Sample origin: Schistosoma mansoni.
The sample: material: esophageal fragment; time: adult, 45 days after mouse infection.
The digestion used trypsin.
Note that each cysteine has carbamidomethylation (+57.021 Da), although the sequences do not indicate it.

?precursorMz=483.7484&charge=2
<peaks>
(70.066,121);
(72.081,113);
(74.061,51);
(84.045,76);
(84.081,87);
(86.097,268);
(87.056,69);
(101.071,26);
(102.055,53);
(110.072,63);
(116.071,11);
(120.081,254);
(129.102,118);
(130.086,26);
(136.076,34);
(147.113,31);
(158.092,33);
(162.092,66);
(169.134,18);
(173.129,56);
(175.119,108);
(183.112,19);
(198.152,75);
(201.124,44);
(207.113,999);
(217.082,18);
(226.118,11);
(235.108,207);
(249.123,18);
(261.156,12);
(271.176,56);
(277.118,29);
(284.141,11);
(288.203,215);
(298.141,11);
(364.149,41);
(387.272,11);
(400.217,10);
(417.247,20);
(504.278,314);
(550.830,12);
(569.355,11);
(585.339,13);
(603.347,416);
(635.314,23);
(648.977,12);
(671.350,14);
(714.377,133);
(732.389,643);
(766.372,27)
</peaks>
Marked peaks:
72.081	immonium V
84.045	immonium E-H2O
86.097	immonium L/I
102.055	immonium E
120.081	immonium F
158.092	y1-NH3
175.119	y1
207.113	a2
217.082	internal SE
235.108	b2
249.123	internal FE-CO
271.176	y2-NH3
277.118	internal FE
288.203	y2
364.149	b3
400.217	y3-NH3
417.247	y3
504.278	y4
585.339	y5-H2O
603.347	y5
714.377	y6-H2O
732.389	y6
Ranking:
1) SFEVSELR - 99%
Monoisotopic mass: 965.4818 Da; Mass error: +0.5 ppm; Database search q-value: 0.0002; Neutral mass: 965.482 Da; Order taken from the database: S1-F2